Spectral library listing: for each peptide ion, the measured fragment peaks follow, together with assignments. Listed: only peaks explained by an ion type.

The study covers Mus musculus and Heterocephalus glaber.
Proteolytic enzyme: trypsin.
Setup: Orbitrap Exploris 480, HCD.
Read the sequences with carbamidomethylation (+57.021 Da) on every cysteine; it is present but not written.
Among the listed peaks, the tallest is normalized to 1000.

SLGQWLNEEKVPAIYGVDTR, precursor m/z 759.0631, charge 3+
'136.076','36' <imm Y>
'141.103','44' <internal PA-28>
'159.092','67' <imm W>
'169.097','122' <internal PA>
'173.129','515' <a2>
'175.119','23' <y1>
'186.088','68' <internal GQ>
'201.124','200' <b2>
'228.133','18' <internal LN>
'240.135','56' <b3-18>
'244.093','46' <internal NE>
'258.145','42' <b3>
'259.144','16' <y2-17>
'272.177','28' <internal WL-28>
'276.167','419' <y2>
'282.182','66' <internal PAI>
'299.172','18' <internal LGQ>
'300.171','16' <internal WL>
'357.214','18' <internal EKV>
'368.194','14' <b4-18>
'372.166','75' <internal GQW>
'386.204','60' <b4>
'391.194','32' <y3>
'414.211','17' <internal WLN>
'485.254','31' <internal LGQW>
'490.264','31' <y4>
'496.264','105' <y9^2+>
'501.232','36' <internal NEEK>
'543.255','22' <internal WLNE>
'547.284','234' <y5>
'554.272','34' <b5-18>
'555.260','24' <b5-17>
'572.284','67' <b5>
'667.355','24' <b6-18>
'685.372','33' <b6>
'710.347','397' <y6>
'782.389','18' <b7-17>
'795.911','37' <y14^2+>
'796.409','45' <y14^2+ 13C>
'823.436','156' <y7>
'852.455','48' <y15^2+>
'894.468','152' <y8>
'911.431','20' <b8-17>
'928.450','21' <b8>
'936.975','15' <y16-17^2+>
'945.493','89' <y16^2+>
'991.522','1000' <y9>
'1009.518','15' <y17^2+>
'1038.037','101' <y18^2+>
'1040.477','25' <b9-17>
'1090.587','141' <y10>
'1185.591','20' <b10>
'1218.691','57' <y11>
'1266.641','22' <b11-18>
'1267.637','27' <b11-17>
'1284.661','68' <b11>
'1347.733','38' <y12>
'1590.802','16' <y14>
Match probability: 99%

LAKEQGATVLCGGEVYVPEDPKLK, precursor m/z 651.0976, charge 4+
'129.102','106' <y1-18>
'133.043','70' <imm C(cam)>
'136.076','244' <imm Y>
'157.135','19' <a2>
'173.130','23' <internal TV-28>
'183.114','16' <internal TV-18>
'185.129','37' <b2>
'200.141','15' <internal AK>
'201.123','38' <internal TV>
'218.059','39' <internal CG>
'226.156','68' <internal PK>
'227.103','21' <internal PE>
'235.144','35' <internal VY-28>
'244.093','62' <internal GGE>
'260.198','36' <y2>
'263.141','26' <internal VY>
'274.123','39' <internal LC>
'275.081','66' <internal CGG>
'286.138','19' <internal GEV>
'329.181','17' <internal AKE>
'339.239','25' <internal PKL>
'341.181','19' <b7-17^2+>
'342.129','55' <internal PED>
'343.163','44' <internal GGEV>
'388.289','15' <y3>
'391.214','61' <b8-18^2+>
'400.219','36' <b8^2+>
'404.123','151' <internal CGGE>
'413.737','298' <y7^2+>
'440.748','41' <b9-18^2+>
'441.244','17' <b9-17^2+>
'442.267','37' <b4>
'449.756','20' <b9^2+>
'463.269','24' <y8^2+>
'485.345','457' <y4>
'567.279','53' <internal PEDPK>
'570.322','32' <b5>
'600.371','71' <y5>
'610.318','21' <b6-17>
'627.355','26' <b6>
'634.328','19' <b13-18^2+>
'680.370','75' <b7-18>
'681.362','42' <b7-17>
'698.386','84' <b7>
'698.848','33' <b14-18^2+>
'707.855','61' <b14^2+>
'708.356','65' <b14^2+ 13C>
'729.416','48' <y6>
'781.419','138' <b8-18>
'795.899','36' <y14^2+>
'796.399','40' <y14^2+ 13C>
'799.431','134' <b8>
'826.468','1000' <y7>
'880.489','60' <b9-18>
'898.500','135' <b9>
'925.534','157' <y8>
'1011.590','60' <b10>
'1088.599','193' <y9>
'1187.679','43' <y10>
'1414.688','20' <b14>
Match probability: 99%

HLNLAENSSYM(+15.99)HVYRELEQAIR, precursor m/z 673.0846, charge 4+
'110.071','1000' <imm H>
'136.076','434' <imm Y>
'175.119','280' <y1>
'200.140','313' <internal LN-28>
'223.156','525' <a2>
'228.135','336' <internal LN>
'244.093','88' <internal EN>
'251.150','651' <b2>
'275.163','86' <b5^2+>
'299.172','84' <internal NLA>
'347.182','214' <b3-18>
'365.192','250' <b3>
'431.215','153' <b8-18^2+>
'440.223','87' <b8^2+>
'471.925','145' <y11^3+>
'478.279','463' <b4>
'487.299','167' <y4>
'507.786','68' <y8^2+>
'549.316','501' <b5>
'575.296','70' <y13^3+>
'589.322','349' <y9^2+>
'616.338','85' <y5>
'633.316','91' <y15^3+>
'638.854','340' <y10^2+>
'668.590','72' <p-18^4+>
'668.833','206' <p-17^4+>
'669.085','162' <p-17^4+ 13C>
'678.359','468' <b6>
'707.387','665' <y11^2+>
'748.904','396' <y12-64^2+>
'780.899','304' <y12^2+>
'792.403','206' <b7>
'830.435','373' <y13-64^2+>
'858.455','123' <y7>
'861.424','104' <b8-18>
'862.431','332' <y13^2+>
'873.947','519' <y14-64^2+>
'879.429','70' <b8>
'905.942','277' <y14^2+>
'917.471','365' <y15-64^2+>
'948.455','121' <b9-18>
'949.462','370' <y15^2+>
'966.469','160' <b9>
'974.486','352' <y16-64^2+>
'1006.490','249' <y16^2+>
'1062.497','81' <y17-17^2+>
'1071.020','259' <y17^2+>
'1074.534','271' <y18-64^2+>
'1106.535','245' <y18^2+>
Match probability: 99%

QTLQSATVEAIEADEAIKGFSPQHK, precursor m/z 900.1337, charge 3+
'110.071','279' <imm H>
'120.081','125' <imm F>
'129.102','248' <y1-18>
'185.092','239' <internal SP>
'201.123','117' <internal TV>
'202.118','162' <a2>
'212.103','345' <b2-18>
'230.113','466' <b2>
'242.150','295' <internal LQ>
'266.161','195' <y2-18>
'284.171','354' <y2>
'316.115','138' <internal EAD>
'325.188','322' <b3-18>
'326.174','138' <b3-17>
'343.199','372' <b3>
'401.204','211' <internal ATVE>
'453.240','179' <b4-18>
'454.231','353' <b4-17>
'464.752','155' <y8^2+>
'509.285','484' <y4>
'541.258','419' <b5-17>
'596.315','355' <y5>
'712.367','94' <b7-18>
'714.360','164' <y13^2+>
'743.384','172' <y6>
'778.886','196' <y14^2+>
'782.393','210' <y7-18>
'800.405','1000' <y7>
'835.420','196' <y15^2+>
'870.948','316' <y16^2+>
'894.131','426' <p-18^3+>
'926.463','137' <y17-18^2+>
'928.504','758' <y8>
'935.471','421' <y17^2+>
'940.470','109' <b9-18>
'985.011','339' <y18^2+>
'1011.511','236' <b10-18>
'1035.537','641' <y19^2+>
'1041.572','307' <y9>
'1062.538','94' <y20-17^2+>
'1071.047','223' <y20^2+>
'1105.568','126' <y21-18^2+>
'1106.037','140' <y21-17^2+>
'1112.625','326' <y10>
'1114.576','657' <y21^2+>
'1124.595','126' <b11-18>
'1169.582','101' <y22-18^2+>
'1170.084','248' <y22-17^2+>
'1178.585','183' <y22^2+>
'1235.119','164' <y23^2+>
'1241.664','238' <y11>
'1356.691','319' <y12>
'1427.745','423' <y13>
'1538.759','122' <y14-18>
'1556.762','371' <y14>
'1669.850','129' <y15>
'1869.960','109' <y17>
Match probability: 99%

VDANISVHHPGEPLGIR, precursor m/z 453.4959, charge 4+
'110.072','288' <imm H>
'159.077','236' <internal DA-28>
'175.119','203' <y1>
'186.089','113' <internal AN>
'187.072','200' <internal DA>
'187.109','111' <a2>
'215.104','202' <b2>
'275.126','124' <internal HH>
'278.184','117' <y5^2+>
'284.124','107' <internal PGE>
'301.116','254' <internal DAN>
'324.169','111' <internal SVH>
'345.225','480' <y3>
'458.306','212' <y4>
'461.226','112' <internal SVHH>
'488.275','108' <y9^2+>
'555.358','477' <y5>
'649.852','188' <y12^2+>
'741.436','100' <y7>
'763.408','104' <y14^2+>
'838.476','1000' <y8>
'975.539','239' <y9>
Match probability: 99%